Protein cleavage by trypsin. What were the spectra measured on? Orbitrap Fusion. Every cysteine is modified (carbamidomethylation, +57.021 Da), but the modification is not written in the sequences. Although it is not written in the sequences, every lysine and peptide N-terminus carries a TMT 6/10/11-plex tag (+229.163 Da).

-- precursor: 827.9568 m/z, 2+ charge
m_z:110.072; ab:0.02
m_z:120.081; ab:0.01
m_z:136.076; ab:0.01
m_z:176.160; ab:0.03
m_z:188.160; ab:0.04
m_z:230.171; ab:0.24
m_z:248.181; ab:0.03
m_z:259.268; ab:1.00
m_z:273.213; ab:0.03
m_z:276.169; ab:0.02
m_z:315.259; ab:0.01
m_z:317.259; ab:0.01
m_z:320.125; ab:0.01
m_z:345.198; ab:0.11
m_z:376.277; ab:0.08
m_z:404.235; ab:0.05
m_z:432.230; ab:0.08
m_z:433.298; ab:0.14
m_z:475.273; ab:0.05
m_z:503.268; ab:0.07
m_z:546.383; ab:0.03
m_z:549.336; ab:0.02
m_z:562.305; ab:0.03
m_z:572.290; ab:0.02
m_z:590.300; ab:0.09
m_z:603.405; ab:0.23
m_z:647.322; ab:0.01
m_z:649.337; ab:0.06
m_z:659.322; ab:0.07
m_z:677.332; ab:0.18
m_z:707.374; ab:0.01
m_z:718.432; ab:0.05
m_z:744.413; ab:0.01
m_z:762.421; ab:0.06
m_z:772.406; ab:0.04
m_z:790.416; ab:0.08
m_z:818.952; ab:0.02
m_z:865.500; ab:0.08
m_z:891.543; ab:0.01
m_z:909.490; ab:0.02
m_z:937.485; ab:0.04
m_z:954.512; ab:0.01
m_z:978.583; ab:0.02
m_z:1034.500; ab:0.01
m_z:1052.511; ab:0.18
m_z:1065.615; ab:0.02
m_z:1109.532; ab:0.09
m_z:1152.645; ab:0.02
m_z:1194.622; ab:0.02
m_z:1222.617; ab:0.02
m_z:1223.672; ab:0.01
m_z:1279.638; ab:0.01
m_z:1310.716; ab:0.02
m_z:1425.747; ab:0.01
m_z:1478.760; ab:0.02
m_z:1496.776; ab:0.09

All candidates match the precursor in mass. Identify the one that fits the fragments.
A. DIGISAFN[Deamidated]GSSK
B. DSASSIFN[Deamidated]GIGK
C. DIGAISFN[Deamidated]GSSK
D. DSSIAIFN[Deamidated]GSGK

B
Counting the matched b and y ions gives 4 for A, 21 for B, 4 for C and 8 for D.

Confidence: firm
Identified fragments: whole tag 230.171, y4 603.405, b8 1052.511, b5 677.332, y2 433.298, b1 345.198, b4 590.300, b9 1109.532, b2 432.230, y6 865.500, y1 376.277, b6 790.416, b3 503.268, b5-H2O 659.322, a5 649.337, a6 762.421, y5 718.432, a2 404.235, a3 475.273, b6-H2O 772.406, b7 937.485, a4 562.305, y3 546.383, y7 978.583, a10 1194.622, y9 1152.645, y11 1310.716, y8 1065.615, b10 1222.617, b4-H2O 572.290, parent-H2O 2+ 818.952, a7 909.490, b8-H2O 1034.500, b11 1279.638, immonium F 120.081, internal-FN[Deamidated]G 320.125